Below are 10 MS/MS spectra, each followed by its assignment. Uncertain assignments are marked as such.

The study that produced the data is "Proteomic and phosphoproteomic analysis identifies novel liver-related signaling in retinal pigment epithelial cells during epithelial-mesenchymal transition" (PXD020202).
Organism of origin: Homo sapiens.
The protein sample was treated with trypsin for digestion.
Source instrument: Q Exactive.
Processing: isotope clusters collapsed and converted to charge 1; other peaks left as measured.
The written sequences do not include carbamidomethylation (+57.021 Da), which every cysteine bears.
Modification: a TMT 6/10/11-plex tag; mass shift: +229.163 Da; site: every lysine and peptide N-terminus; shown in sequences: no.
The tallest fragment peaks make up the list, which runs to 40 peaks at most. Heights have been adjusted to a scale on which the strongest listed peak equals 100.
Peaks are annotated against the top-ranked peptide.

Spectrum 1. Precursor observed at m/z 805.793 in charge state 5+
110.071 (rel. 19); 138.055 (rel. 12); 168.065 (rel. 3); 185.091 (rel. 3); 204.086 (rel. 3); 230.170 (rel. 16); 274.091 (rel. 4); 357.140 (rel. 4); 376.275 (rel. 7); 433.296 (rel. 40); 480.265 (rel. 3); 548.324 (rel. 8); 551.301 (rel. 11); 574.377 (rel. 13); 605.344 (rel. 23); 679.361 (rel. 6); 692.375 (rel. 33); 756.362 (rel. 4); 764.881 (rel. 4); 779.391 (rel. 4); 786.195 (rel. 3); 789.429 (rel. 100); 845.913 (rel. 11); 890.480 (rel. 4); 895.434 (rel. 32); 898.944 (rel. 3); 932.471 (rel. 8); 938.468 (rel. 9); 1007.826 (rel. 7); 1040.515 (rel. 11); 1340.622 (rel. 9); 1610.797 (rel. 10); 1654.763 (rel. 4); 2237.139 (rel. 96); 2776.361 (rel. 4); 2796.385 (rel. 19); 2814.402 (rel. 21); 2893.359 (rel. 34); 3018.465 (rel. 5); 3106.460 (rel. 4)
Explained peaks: {"y(1)": 376.28, "y(2)": 433.30, "y(3)": 548.32, "y(4)": 605.34, "y(5)": 692.38, "y(6)": 789.43, "y(7)": 890.48, "y(15)++": 845.91, "b(2)": 480.27, "b(3)": 551.30, "b(4)": 679.36, "b(6)": 895.43, "b(13)": 1654.76, "b(16)-H3PO4": 2237.14, "b(22)-H2O": 2893.36, "parent-H3PO4^5": 786.20, "int. PS": 185.09, "int. PSGN[Deamidated]": 357.14, "immonium H": 110.07, "whole tag": 230.17}
Peptide: YSAQTDITDDSLDRKS[Phospho]PASSFSHSTPSGN[Deamidated]GK
Chance of being right: 90%
Molecular formula: C159[13C]12H270N42[15N]3O64P
Bonds covered: 13 of 30
Taxon: Homo sapiens

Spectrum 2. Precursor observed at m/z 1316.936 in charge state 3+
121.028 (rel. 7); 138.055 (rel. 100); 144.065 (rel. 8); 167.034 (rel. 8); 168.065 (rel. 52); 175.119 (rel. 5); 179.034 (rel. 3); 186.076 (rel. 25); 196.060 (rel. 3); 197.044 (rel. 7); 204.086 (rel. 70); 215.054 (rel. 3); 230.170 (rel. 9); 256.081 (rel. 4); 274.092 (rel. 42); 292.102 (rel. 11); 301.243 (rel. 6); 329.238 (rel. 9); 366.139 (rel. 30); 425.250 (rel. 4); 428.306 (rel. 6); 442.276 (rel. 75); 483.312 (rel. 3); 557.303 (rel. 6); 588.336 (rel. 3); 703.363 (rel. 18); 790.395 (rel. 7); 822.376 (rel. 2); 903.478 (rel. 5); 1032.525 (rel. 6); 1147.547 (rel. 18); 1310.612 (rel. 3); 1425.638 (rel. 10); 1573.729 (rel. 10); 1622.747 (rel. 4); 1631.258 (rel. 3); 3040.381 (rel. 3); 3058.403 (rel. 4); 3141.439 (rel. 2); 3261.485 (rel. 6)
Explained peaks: no assignments
Peptide: none found

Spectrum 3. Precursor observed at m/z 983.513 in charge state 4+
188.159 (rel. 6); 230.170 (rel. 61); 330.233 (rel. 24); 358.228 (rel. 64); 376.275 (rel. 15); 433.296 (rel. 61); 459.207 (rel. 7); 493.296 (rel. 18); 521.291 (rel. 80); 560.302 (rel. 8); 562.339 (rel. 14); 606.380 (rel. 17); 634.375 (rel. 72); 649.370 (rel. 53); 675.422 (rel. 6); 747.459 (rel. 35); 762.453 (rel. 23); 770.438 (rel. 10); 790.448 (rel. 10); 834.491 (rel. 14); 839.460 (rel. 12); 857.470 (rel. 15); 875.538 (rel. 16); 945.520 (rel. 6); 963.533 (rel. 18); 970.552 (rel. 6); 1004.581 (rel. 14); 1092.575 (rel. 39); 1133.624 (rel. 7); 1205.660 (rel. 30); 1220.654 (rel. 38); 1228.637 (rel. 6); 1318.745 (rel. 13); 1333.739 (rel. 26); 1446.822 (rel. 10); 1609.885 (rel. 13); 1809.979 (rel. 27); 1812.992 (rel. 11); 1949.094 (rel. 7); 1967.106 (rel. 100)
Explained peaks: {"y(1)": 376.28, "y(2)": 433.30, "y(4)": 675.42, "y(5)": 790.45, "b(3)": 560.30, "b(5)": 770.44, "b(6)": 857.47, "b(7)": 970.55, "b(9)": 1228.64, "b(6)-H2O": 839.46, "whole tag": 230.17}
Peptide: WSGPLSLQ[Deamidated]EVDEQPQHPLHVTYAGAAVDELGK
Chance of being right: 50%
Next best: WSGPLSLQEVDEQPQHPLHVTYAGAAVDELGK selected as M+1 - 25%; another sequence or form - 25%
A deamidated peptide is hard to tell from a heavier isotope of the unmodified one.

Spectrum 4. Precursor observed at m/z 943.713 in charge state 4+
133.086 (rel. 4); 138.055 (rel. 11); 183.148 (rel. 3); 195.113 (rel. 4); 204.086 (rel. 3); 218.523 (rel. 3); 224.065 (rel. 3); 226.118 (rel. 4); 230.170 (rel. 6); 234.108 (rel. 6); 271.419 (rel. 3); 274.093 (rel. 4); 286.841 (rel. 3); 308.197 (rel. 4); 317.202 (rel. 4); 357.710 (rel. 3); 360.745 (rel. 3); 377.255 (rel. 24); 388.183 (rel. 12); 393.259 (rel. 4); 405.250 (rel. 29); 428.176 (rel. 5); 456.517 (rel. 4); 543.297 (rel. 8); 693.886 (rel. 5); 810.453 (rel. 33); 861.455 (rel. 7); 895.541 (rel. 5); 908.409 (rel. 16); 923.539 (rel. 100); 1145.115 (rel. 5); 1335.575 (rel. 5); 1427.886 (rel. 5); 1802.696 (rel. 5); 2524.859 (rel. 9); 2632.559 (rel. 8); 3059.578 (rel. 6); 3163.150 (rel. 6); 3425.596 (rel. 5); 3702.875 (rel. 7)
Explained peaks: {"y(2)": 234.11, "y(4)": 388.18, "b(1)": 317.20, "b(3)": 543.30, "b(6)": 810.45, "b(7)": 923.54, "y(10)-H3PO4": 908.41, "a(7)": 895.54, "int. PP": 195.11, "int. PQ": 226.12, "int. PPI": 308.20, "int. PPPI": 405.25, "whole tag": 230.17}
Peptide: SPEPLGLPQSQSAQALTPPPIPNGSAPEGPAS[Phospho]PGSQ selected as M+1
Chance of being right: 30%
Next best: SPEPLGLPQSQSAQALT[Phospho]PPPIPNGSAPEGPASPGSQ selected as M+1 - 20%; another sequence or form - 50%
The peaks do not settle the modification site.

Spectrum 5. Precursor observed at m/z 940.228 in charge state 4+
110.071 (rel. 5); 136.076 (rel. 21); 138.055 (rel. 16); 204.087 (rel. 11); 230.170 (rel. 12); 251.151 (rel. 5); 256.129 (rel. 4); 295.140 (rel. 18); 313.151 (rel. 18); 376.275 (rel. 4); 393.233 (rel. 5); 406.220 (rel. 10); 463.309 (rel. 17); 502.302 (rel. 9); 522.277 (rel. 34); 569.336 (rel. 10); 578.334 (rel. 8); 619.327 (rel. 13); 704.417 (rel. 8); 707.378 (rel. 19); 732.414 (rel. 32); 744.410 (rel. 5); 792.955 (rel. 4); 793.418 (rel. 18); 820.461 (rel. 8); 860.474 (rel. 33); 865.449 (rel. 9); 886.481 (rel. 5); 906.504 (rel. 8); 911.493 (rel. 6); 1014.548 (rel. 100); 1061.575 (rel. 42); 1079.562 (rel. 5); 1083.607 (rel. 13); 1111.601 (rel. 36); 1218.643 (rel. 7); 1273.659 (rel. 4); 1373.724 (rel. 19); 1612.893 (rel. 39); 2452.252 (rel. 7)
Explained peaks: {"y(3)": 406.22, "y(3)+++": 136.08, "y(8)": 865.45, "y(10)": 1061.58, "y(13)": 1373.72, "y(23)": 2452.25, "y(30)+++": 1079.56, "b(1)": 393.23, "b(2)": 522.28, "b(3)": 619.33, "b(4)": 732.41, "b(5)": 860.47, "y(2)-H2O": 251.15, "b(7)-H3PO4": 1014.55, "b(8)-H3PO4": 1111.60, "b(13)-H3PO4": 1612.89, "a(4)": 704.42, "int. PSQ-H2O": 295.14, "int. PSQ": 313.15, "int. PPPPL": 502.30, "immonium H": 110.07, "whole tag": 230.17}
Peptide: YEPIQAT[Phospho]PPPPPLPSQYAQPSQPVTSASLHIH
Chance of being right: 90%
Molecular formula: C166[13C]4H259N41[15N]O52P
Bonds covered: 10 of 31
Taxon: Homo sapiens

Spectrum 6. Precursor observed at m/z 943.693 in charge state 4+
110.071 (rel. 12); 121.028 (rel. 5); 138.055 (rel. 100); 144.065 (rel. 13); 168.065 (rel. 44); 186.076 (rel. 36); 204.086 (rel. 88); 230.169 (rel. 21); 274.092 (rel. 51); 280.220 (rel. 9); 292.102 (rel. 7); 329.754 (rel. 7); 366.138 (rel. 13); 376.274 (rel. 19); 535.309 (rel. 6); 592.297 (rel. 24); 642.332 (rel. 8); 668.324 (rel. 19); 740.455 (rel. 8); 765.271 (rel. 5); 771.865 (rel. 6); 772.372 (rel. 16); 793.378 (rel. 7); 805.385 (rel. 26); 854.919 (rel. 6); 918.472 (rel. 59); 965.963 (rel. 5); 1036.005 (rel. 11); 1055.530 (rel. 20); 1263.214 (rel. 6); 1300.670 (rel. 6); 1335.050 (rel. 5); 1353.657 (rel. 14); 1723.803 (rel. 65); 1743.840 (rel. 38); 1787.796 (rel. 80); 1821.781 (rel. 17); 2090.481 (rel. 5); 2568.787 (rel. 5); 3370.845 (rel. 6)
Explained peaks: {"y(1)": 376.27, "y(4)": 740.46, "b(6)": 805.39, "b(7)": 918.47, "b(8)": 1055.53, "b(9)++": 592.30, "y(10)-H2O++": 642.33, "y(14)-H2O": 1743.84, "y(17)-NH3++": 1036.01, "b(11)-H2O": 1353.66, "b(13)-H3PO4++": 793.38, "immonium H": 110.07, "whole tag": 230.17}
Peptide: TNSDSALHQSTMT[Phospho]PTQPESFSSGSQDVHQK selected as M+1
Chance of being right: 20%
Next best: TNSDSALHQSTMTPTQPESFSS[Phospho]GSQDVHQK selected as M+1 - 10%; TNSDSALHQSTMTPTQPESFS[Phospho]SGSQDVHQK selected as M+1 - 10%; TNSDSALHQSTMTPTQPESFSSGS[Phospho]QDVHQK selected as M+1 - 5%; another sequence or form - 55%
The peaks do not settle the modification site.

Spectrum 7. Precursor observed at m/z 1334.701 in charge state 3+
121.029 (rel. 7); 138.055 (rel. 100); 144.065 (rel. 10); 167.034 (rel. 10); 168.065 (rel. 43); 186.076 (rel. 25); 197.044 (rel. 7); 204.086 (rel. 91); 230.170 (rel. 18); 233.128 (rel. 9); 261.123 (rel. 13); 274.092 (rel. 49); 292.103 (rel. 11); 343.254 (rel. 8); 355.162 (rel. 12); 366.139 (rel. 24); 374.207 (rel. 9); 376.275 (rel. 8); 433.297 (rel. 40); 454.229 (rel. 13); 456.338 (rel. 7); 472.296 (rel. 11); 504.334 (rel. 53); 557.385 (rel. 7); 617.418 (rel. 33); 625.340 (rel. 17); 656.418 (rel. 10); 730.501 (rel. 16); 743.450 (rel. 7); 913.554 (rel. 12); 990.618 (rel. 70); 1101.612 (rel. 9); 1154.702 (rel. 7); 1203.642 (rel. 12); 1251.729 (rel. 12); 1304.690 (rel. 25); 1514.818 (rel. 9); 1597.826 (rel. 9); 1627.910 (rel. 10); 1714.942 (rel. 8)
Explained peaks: {"y(6)": 625.34, "b(1)": 343.25, "b(2)": 472.30, "b(4)": 656.42, "b(5)": 743.45, "b(7)": 913.55, "b(10)": 1154.70, "a(3)": 557.39, "whole tag": 230.17}
Peptide: LELASLGLGAPTPPSGLSQGPTSWLRPPPTS[Phospho]PGPQAR selected as M+2
Chance of being right: 40%
Next best: LELASLGLGAPTPPSGLSQGPTSWLRPPPT[Phospho]SPGPQAR selected as M+2 - 5%; LELASLGLGAPT[Phospho]PPSGLSQGPTSWLRPPPTSPGPQAR selected as M+2 - 5%; another sequence or form - 50%
The peaks do not settle the modification site.

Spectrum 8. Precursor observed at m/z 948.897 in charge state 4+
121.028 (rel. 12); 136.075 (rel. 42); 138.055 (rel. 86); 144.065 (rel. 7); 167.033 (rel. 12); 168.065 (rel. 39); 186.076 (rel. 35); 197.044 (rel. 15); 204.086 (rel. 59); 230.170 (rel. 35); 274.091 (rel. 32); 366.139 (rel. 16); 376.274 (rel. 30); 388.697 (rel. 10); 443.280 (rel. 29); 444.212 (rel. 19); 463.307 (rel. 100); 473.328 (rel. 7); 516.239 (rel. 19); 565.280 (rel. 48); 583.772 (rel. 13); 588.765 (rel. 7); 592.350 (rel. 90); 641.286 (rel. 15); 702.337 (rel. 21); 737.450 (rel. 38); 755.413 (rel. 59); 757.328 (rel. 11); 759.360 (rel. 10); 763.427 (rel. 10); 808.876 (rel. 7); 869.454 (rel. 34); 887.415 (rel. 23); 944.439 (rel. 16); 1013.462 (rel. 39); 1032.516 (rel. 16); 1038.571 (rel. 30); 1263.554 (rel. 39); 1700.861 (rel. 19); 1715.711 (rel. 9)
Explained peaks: {"y(1)": 376.27, "y(2)": 463.31, "y(3)": 592.35, "y(4)": 755.41, "y(5)": 869.45, "y(6)": 1032.52, "y(14)++": 808.88, "b(3)": 565.28, "b(4)": 702.34, "b(5)": 759.36, "b(6)": 887.42, "b(6)++": 444.21, "b(7)": 944.44, "b(8)-H3PO4": 1013.46, "b(9)-H3PO4++": 588.77, "b(10)-H3PO4": 1263.55, "b(12)-H3PO4++": 757.33, "immonium Y": 136.08, "whole tag": 230.17}
Peptide: GYN[Deamidated]HGQGS[Phospho]YSYSNSYNSPGGGGGSDYNYESK
Chance of being right: 90%
Molecular formula: C154[13C]8H225N40[15N]2O62P
Bonds covered: 12 of 30
Taxon: Homo sapiens

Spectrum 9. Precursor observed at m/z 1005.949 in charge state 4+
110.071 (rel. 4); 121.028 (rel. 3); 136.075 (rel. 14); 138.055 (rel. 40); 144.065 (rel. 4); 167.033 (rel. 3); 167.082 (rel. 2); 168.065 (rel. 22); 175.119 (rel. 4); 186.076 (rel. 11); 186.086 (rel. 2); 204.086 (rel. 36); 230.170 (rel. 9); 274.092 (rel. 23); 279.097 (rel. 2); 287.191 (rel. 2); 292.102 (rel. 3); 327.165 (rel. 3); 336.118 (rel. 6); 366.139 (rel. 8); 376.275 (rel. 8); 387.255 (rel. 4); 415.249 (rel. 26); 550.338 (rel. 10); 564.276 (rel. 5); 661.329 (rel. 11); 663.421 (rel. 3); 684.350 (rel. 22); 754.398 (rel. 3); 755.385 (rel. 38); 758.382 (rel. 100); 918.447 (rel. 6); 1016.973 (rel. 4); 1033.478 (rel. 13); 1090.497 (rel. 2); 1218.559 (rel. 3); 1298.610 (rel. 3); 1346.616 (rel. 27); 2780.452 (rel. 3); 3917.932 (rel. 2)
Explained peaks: {"y(1)": 175.12, "y(4)": 564.28, "y(5)": 661.33, "y(6)": 758.38, "b(1)": 287.19, "b(2)": 415.25, "b(5)": 684.35, "b(6)": 755.39, "y(12)-H2O": 1298.61, "a(2)": 387.26, "int. GQ": 186.09, "int. PSAA": 327.17, "immonium Y": 136.08, "whole tag": 230.17}
Peptide: GQPGN[Deamidated]AY[Phospho]DGAGQPSAAYLSM[Oxidation]SQGAVANANSTPPPYER
Chance of being right: 60%
Next best: another sequence or form - 40%

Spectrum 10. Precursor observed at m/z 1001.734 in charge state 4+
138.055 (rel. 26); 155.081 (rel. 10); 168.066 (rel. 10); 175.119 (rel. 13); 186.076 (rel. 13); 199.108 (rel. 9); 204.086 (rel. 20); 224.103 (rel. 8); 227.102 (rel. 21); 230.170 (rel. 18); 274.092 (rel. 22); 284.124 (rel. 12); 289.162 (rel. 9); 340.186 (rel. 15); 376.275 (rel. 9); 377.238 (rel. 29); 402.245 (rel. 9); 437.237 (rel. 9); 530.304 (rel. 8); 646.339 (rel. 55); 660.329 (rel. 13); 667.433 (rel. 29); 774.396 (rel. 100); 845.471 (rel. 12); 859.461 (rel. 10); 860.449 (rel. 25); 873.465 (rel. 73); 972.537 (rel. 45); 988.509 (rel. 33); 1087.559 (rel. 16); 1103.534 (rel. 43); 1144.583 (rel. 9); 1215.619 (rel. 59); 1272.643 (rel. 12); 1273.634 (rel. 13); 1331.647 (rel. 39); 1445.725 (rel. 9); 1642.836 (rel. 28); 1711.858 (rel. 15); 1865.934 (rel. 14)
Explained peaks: {"y(1)": 175.12, "y(2)": 289.16, "y(3)": 402.25, "y(4)": 530.30, "y(7)": 859.46, "b(1)": 377.24, "b(4)": 646.34, "b(5)": 774.40, "b(6)": 873.47, "b(7)": 972.54, "b(8)": 1087.56, "b(9)": 1144.58, "b(10)": 1215.62, "b(11)": 1272.64, "y(15)-NH3": 1711.86, "y(17)-NH3": 1865.93, "a(6)": 845.47, "int. PG": 155.08, "int. PT": 199.11, "int. PE": 227.10, "int. GPE": 284.12, "int. PEL": 340.19, "whole tag": 230.17}
Peptide: FPGDQVVN[Deamidated]GAGPELSTGPS[Phospho]PGSPTLDIDQSIEQLNR selected as M+1
Chance of being right: 75%
Next best: FPGDQVVNGAGPELSTGPS[Phospho]PGSPTLDIDQSIEQ[Deamidated]LNR selected as M+1 - 10%; FPGDQVVNGAGPELSTGPS[Phospho]PGSPTLDIDQ[Deamidated]SIEQLNR selected as M+1 - 5%
Taxon: Homo sapiens